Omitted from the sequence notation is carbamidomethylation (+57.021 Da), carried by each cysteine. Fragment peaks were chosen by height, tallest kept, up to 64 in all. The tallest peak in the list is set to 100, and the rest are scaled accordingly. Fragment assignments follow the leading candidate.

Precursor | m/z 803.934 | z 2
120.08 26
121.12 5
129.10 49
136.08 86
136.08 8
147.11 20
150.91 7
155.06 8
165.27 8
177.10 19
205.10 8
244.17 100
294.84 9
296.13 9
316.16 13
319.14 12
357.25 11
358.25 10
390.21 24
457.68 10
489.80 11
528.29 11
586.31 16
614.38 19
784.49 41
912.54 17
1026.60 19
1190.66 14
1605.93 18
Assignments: 147.11 = y1 +K; 244.17 = y2 +P; 357.25 = y3 +L; 614.38 = y6 +GSI; 784.49 = y8 +GL; 912.54 = y9 +Q; 1026.60 = y10 +N; 205.10 = b2 +GF; 319.14 = b4 +GG; 129.10 = y1-H2O; 177.10 = a2; 120.08 = imm. F; 136.08 = imm. Y
Top candidate: GFGGVYNQGLGSILPK
Confidence: 99%
Molecular formula: C74H115N19O21
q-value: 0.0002

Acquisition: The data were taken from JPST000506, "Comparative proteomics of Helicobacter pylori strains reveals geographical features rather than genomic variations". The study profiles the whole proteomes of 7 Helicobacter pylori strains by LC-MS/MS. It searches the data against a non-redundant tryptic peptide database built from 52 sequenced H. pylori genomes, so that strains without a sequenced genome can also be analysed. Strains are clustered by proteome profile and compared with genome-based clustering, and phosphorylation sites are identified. Conditions of this sample: organism: Helicobacter pylori. For digestion, trypsin was used.